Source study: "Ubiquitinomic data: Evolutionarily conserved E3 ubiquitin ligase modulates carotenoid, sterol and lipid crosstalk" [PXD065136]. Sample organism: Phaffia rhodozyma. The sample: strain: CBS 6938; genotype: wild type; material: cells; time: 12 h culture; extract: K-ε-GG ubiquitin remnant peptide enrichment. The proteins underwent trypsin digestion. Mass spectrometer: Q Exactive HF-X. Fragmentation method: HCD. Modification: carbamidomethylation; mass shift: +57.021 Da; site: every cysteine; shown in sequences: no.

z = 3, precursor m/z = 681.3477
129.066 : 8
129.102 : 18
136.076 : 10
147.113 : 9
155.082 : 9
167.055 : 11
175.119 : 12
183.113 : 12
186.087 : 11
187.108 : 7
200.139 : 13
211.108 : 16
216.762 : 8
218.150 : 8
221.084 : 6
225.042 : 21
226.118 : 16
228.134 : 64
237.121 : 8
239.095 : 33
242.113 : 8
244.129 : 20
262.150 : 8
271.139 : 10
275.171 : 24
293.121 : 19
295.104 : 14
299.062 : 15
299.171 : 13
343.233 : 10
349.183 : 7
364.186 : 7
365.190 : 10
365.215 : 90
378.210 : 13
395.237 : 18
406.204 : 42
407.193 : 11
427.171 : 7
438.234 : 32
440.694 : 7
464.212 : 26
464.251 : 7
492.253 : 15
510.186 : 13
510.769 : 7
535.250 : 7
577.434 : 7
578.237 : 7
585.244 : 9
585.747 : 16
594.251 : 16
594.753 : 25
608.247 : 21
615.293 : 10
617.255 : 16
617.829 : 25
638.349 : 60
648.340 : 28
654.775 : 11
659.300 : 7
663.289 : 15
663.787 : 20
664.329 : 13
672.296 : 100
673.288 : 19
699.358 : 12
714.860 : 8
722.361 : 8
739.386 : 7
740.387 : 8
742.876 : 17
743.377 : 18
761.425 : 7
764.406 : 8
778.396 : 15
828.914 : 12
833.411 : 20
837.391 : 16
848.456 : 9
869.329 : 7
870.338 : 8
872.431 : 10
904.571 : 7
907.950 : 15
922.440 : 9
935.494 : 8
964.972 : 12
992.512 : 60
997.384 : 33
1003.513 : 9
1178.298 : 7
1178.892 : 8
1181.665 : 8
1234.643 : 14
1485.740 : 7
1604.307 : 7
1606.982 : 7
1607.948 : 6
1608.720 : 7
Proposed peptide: no reliable match